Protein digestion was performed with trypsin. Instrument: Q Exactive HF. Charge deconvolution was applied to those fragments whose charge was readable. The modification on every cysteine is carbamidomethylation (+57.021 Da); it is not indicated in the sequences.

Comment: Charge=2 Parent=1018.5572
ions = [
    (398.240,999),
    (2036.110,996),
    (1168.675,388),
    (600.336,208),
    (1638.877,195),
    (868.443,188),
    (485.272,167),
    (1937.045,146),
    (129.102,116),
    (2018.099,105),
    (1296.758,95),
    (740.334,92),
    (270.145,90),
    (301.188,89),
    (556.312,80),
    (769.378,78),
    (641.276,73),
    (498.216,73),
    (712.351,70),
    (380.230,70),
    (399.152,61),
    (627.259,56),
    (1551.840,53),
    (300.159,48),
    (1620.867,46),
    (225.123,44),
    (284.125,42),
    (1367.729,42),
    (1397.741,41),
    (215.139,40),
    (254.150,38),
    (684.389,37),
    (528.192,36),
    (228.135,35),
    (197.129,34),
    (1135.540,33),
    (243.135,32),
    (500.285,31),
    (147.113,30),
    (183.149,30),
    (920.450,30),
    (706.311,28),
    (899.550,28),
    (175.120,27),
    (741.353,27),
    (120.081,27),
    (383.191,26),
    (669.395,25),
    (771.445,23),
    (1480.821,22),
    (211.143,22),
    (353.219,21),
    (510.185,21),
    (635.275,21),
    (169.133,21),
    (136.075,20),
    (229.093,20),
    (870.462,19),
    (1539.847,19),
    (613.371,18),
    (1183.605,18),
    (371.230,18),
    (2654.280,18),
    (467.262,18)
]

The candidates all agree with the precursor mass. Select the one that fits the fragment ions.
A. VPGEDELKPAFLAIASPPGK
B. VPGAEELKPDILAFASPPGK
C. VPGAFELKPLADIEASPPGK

Candidate A, VPGEDELKPAFLAIASPPGK. b and y ions that find a matching peak: 20 for A, 11 for B and 11 for C.

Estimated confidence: almost certain
Fragment assignments: imm(F) (120.08), y1-H2O (129.10), y1 (147.11), a2 (169.13), b2 (197.13), int EL-CO (215.14), int EL-H2O (225.12), int EL (243.14), b3 (254.15), int PGE (284.13), y3 (301.19), int ELK-H2O (353.22), int ELK (371.23), y4-H2O (380.23), b4 (383.19), y4 (398.24), int PGED (399.15), y5-H2O (467.26), y5 (485.27), b5 (498.22), int PAFLA (500.29), int PGEDE (528.19), y6 (556.31), int PAFLAI (613.37), b6 (627.26), int PGEDEL (641.28), y7 (669.40), b8 (868.44), y12 (1168.68), b11 (1183.61), y13 (1296.76), b13 (1367.73), b14 (1480.82), b15 (1551.84), b16-H2O (1620.87), b16 (1638.88), y19 (1937.05), p (2036.11)